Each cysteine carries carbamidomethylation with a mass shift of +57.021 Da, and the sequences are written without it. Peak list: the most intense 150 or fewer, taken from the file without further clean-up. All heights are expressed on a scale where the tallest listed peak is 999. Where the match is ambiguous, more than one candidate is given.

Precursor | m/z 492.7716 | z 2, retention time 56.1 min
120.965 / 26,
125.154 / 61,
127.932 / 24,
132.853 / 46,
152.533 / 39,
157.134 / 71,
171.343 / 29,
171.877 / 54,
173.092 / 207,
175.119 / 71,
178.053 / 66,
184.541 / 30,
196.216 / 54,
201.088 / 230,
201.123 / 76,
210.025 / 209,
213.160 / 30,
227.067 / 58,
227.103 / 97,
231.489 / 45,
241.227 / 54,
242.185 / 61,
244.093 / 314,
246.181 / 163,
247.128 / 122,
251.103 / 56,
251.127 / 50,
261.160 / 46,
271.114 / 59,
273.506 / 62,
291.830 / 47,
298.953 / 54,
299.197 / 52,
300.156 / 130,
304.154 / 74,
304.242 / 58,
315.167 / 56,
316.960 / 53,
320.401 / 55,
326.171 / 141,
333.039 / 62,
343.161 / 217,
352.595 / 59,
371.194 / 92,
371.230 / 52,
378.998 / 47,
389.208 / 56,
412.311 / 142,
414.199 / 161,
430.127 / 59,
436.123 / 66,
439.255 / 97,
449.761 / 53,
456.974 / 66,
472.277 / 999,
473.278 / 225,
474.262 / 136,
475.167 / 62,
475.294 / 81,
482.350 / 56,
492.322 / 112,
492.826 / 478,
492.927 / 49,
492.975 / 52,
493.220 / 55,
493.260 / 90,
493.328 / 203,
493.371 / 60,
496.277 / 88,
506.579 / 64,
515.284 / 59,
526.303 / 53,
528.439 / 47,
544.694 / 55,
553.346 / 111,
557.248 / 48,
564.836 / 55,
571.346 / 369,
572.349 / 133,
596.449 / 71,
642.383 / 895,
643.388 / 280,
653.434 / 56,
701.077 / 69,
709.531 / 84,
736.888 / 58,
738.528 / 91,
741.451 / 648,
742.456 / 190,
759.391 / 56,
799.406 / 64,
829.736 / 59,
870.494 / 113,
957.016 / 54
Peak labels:
* 472.28 = y4
* 642.38 = y6
* 741.45 = y7
* 571.35 = y5
* 244.09 = b2
* 643.39 = y6 iso1
* 473.28 = y4 iso1
* 343.16 = b3
* 742.46 = y7 iso1
* 246.18 = y2
* 414.20 = b4
* 326.17 = VPE internal
* 572.35 = y5 iso1
* 300.16 = EVA internal
* 870.49 = y8
* 227.10 = PE internal
* 315.17 = a3
* 371.23 = y7²⁺
Ranked matches:
- (carb)-AEVAVPEVK | very likely, 85%
Mods: carbamylation on the N-terminus
Explained intensity: 47%
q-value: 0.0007
From protein: Small ribosomal subunit protein bS18 (rpsR, Q3ZY14)
Location: 123-131
Observed mass: 983.529 Da

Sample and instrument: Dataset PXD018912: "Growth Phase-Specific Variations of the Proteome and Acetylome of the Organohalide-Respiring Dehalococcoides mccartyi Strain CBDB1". Species: Dehalococcoides mccartyi CBDB1. The sample: strain: CBDB1; material: cells; medium: carbonate-buffered synthetic medium with acetate, hydrogen and 1,2,3-trichlorobenzene. Digested with trypsin.